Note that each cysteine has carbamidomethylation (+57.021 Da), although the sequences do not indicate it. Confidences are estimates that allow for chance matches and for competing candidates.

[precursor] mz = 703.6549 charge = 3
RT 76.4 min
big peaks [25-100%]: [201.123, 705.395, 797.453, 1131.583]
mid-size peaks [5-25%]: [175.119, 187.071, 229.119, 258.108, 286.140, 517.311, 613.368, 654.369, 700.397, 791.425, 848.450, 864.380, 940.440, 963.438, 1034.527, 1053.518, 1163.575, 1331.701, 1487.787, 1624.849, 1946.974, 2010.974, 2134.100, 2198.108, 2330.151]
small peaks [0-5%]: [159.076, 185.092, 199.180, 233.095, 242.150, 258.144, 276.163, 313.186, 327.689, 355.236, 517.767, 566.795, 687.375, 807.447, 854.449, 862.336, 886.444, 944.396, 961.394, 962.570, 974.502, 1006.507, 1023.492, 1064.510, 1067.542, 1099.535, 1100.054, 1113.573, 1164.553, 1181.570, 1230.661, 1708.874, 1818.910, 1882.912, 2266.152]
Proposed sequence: EMYTHMSVMSDPSPIIDR
Est. probability: 0.60
Precursor neutral mass: 2107.943 Da
Peak labels: 175.119: y1; 233.095: a2; 613.368: y5; 700.397: y6; 797.453: y7; 862.336: b7-H2O; 961.394: b8-H2O

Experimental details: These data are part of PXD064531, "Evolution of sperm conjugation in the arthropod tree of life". Sample conditions: organism: Cuerna striata; material: spermatostyles (pooled from several males); extract: SDS-PAGE gel slice, in-gel tryptic digest; fraction: gel slice 3. The peptides come from proteins digested with trypsin. The data come from Orbitrap Fusion Lumos.